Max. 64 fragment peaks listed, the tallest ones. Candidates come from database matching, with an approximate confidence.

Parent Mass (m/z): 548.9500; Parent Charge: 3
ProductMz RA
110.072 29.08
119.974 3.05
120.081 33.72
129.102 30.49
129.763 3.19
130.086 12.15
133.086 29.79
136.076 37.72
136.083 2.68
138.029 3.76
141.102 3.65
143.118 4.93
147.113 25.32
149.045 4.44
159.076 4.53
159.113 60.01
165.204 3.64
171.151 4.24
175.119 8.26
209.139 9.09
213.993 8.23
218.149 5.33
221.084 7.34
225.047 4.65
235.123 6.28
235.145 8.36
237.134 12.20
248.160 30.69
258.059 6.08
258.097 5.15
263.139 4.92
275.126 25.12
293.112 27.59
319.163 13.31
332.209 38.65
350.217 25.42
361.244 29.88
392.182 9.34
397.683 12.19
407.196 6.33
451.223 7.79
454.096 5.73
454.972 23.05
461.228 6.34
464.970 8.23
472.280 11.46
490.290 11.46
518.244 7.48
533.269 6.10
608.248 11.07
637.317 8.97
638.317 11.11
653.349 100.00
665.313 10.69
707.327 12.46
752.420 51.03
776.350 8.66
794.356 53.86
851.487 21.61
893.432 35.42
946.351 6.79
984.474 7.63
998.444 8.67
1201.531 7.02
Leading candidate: SVHHGFEVVYELTK, high, 99%
Modified residues: none | Calculated monoisotopic mass: 1643.8308 Da | Mass error: -1.6 ppm | Explained intensity: 69% | Measured neutral mass: 1643.828 Da
Annotated peaks: y1 (147.113), y2 (248.160), y3 (361.244), y4 (490.290), y5 (653.349), y6 (752.420), y7 (851.487), b4 (461.228), b5 (518.244), b6 (665.313), b7 (794.356), b7++ (397.683), b8 (893.432), y1-H2O (129.102), y1-NH3 (130.086), y4-H2O (472.280), y4-NH3++ (237.134), b7-H2O (776.350), a2 (159.113), a6 (637.317), VY-CO internal (235.145), VY internal (263.139), HH internal (275.126), YE internal (293.112), VYE internal (392.182), imm(H) (110.072), imm(F) (120.081), imm(Y) (136.076)

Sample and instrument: The sample material stems from Homo sapiens. The technique used to fragment the peptides was HCD.